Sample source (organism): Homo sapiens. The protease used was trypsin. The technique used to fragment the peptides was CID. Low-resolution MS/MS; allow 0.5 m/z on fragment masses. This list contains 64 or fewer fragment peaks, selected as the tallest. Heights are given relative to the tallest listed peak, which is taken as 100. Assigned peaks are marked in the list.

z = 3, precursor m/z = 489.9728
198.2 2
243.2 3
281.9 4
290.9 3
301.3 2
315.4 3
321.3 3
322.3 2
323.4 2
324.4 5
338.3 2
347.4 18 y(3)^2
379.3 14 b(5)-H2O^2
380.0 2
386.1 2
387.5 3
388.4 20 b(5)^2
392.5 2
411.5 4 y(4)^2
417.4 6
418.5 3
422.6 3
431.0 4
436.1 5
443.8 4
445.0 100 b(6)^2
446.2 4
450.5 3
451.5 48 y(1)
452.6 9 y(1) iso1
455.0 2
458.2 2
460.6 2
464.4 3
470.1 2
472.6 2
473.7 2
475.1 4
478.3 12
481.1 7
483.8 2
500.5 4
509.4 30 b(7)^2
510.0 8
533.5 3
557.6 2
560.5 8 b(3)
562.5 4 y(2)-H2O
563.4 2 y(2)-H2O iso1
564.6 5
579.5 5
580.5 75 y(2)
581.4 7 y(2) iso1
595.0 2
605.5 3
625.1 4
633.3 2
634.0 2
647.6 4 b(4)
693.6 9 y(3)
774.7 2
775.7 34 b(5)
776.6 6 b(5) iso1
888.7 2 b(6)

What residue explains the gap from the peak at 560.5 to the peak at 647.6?
The step is 87.1; serine (S) has residue mass 87.0 and matches it.

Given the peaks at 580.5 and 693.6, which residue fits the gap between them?
The difference is 113.1, which corresponds to leucine or isoleucine (L/I), residue mass 113.1.

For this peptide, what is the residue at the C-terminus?
Lysine [K].

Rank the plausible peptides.
  (+304.21)-LAASQIEK(+304.21)	firm, 99%

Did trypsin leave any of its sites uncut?
The peptide contains none.

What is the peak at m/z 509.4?
m/z 509.4 = b(7)^2; the first 7 residues (LAASQIE), charge 2+.

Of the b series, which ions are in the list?
b3, b4, b5, b6 and b7.

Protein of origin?
Transcription factor SOX-5 (SOX5, P35711), residues 226 to 233 (other genes whose proteins hold it: 1).